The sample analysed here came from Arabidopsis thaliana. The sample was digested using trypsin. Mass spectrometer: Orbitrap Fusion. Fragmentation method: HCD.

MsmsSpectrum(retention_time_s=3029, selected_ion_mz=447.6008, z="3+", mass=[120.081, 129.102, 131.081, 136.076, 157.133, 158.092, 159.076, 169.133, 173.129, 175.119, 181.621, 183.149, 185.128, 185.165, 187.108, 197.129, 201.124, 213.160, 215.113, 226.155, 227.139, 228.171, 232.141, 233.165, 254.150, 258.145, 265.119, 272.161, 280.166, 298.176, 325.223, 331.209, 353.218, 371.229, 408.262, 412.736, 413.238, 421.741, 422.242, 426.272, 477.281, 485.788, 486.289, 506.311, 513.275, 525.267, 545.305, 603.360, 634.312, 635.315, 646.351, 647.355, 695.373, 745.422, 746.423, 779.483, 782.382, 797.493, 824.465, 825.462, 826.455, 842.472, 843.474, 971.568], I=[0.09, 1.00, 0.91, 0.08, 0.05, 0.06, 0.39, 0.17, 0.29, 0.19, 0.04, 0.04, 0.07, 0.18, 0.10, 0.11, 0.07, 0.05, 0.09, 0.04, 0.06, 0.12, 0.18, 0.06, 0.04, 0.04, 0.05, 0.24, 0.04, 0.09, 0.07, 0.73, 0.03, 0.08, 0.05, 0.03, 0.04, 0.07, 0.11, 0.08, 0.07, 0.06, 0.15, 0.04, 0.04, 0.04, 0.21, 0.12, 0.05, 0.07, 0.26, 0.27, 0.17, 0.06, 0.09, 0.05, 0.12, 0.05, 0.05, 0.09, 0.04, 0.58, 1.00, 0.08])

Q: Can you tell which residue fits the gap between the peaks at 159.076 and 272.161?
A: The match is leucine or isoleucine (L/I): gap 113.085, residue mass 113.084.

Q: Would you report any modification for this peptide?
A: Yes. Present: deamidation on N10.

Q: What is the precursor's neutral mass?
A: By the relation M = (m/z − 1.00728) × 3, M is 1339.781 Da.

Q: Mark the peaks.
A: 131.081 is a(2), 157.133 is int. AL-CO, 158.092 is y(1)-NH3, 159.076 is b(2), 169.133 is int. PV-CO, 173.129 is int. VT-CO, 175.119 is y(1), 185.128 is int. AL, 185.165 is int. LV-CO, 197.129 is int. PV, 201.124 is int. VT, 213.160 is int. LV, 215.113 is y(2)-NH3, 226.155 is int. KP, 228.171 is int. VK, 232.141 is y(2), 254.150 is b(3)-H2O, 272.161 is b(3), 280.166 is int. PVT-H2O, 298.176 is int. PVT, 325.223 is int. VKP, 331.209 is y(3), 353.218 is b(4)-H2O, 371.229 is b(4), 412.736 is y(8)-H2O(2+), 421.741 is y(8)(2+), 426.272 is int. KPVT, 485.788 is y(9)(2+), 545.305 is y(5), 646.351 is y(6), 745.422 is y(7), 824.465 is y(8)-H2O, 842.472 is y(8)

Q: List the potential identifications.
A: SALVKPVTVN[Deamidated]VGR
How sure: 99%

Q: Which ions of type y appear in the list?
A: y1, y2, y3, y5, y6, y7, y8 and y9.

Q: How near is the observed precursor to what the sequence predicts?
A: We calculate m/z 447.6014, so the error is -1.3 ppm.